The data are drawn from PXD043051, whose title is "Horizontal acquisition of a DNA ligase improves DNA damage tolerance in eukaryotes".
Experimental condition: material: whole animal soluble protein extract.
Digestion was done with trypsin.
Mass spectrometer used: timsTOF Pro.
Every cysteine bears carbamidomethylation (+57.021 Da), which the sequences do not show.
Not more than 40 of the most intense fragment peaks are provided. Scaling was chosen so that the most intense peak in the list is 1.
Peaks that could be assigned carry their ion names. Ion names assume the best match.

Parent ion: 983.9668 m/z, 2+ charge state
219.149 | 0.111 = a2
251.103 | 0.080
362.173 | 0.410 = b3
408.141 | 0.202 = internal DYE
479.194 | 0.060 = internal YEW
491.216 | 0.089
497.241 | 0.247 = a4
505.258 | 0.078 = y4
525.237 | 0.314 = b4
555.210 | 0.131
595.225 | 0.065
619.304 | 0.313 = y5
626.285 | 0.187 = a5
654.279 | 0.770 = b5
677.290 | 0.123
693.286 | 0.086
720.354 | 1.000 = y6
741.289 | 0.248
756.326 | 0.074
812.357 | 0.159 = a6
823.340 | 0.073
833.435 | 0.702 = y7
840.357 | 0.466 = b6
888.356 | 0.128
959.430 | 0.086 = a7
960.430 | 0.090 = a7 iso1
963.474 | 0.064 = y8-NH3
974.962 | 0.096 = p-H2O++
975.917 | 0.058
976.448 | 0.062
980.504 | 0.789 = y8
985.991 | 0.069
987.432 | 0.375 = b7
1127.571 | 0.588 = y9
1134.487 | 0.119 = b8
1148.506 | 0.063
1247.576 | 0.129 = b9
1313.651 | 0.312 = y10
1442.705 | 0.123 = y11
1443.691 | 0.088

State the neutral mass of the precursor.
That works out to 1965.919 Da: (m/z − 1.00728) × 2.

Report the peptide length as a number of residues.
The peptide is 15 residues long.

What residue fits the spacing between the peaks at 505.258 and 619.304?
The distance between the peaks is 114.046, which fits the residue mass of asparagine (N), 114.043.

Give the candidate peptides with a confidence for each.
FVDYEWFFITNEQTK (prob. 99%)

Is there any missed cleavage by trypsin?
Count: 0.

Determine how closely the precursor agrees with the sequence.
Theory gives m/z 983.9647; the error is then +2.1 ppm.